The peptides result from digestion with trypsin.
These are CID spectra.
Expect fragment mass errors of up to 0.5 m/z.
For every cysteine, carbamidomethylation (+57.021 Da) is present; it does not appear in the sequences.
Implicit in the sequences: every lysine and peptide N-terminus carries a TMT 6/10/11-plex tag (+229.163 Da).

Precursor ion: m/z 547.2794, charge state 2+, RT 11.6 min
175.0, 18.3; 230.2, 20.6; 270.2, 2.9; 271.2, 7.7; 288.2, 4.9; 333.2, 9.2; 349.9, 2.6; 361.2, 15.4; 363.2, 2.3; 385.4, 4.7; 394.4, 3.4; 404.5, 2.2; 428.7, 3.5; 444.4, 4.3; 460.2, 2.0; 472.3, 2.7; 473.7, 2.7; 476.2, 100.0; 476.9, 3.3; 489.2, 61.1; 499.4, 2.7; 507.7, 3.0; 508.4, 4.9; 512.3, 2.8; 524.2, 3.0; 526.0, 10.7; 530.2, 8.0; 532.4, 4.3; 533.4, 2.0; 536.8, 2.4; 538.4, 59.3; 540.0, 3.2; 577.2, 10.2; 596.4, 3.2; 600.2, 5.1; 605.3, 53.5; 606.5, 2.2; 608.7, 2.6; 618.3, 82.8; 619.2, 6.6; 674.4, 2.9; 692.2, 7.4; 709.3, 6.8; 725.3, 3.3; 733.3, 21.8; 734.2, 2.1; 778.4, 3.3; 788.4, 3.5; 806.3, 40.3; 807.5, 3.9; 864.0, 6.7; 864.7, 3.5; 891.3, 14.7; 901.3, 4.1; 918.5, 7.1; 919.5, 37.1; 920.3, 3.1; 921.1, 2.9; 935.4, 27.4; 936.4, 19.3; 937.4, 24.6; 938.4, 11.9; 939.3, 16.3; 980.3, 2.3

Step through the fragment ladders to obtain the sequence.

The precursor appears at m/z 547.2794 with charge 2+; its neutral mass is 1092.544 Da.

Here is the y series, read from the C-terminus and starting from water plus a proton (19.018):
y1 175.0: +156.0 = R
y2 288.2: +113.2 = L/I
y4 489.2: +201.0 = possibly N + S (order not shown)
y5 618.3: +129.1 = E
y6 733.3: +115.0 = D
Intact peptide (MH+) less the final y ion: 360.3 = M with the terminal +229.16

b ions in order from the N-terminus, measured from a proton (1.007):
b1 361.2: +360.2 = M with the terminal +229.16
b2 476.2: +115.0 = D
b3 605.3: +129.1 = E
b4 692.2: +86.9 = S
b5 806.3: +114.1 = N
b6 919.5: +113.2 = L/I
Spacing between the final b ion and MH+ minus water: 156.0 = R

Calculated mass 1092.544 Da; matched peptide MDESNLR. The ladders do not distinguish L from I.

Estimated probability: 99%
Assignments: 175.0: y1, 288.2: y2, 489.2: y4, 618.3: y5, 733.3: y6, 361.2: b1, 476.2: b2, 605.3: b3, 692.2: b4, 806.3: b5, 919.5: b6, 270.2: y2-H2O, 271.2: y2-NH3, 472.3: y4-NH3, 600.2: y5-H2O, 788.4: b5-H2O, 901.3: b6-H2O, 333.2: a1, 577.2: a3, 891.3: a6, 538.4: prec-H2O^2, 606.5: b3 M+1, 619.2: y5 M+1, 734.2: y6 M+1, 807.5: b5 M+1, 920.3: b6 M+1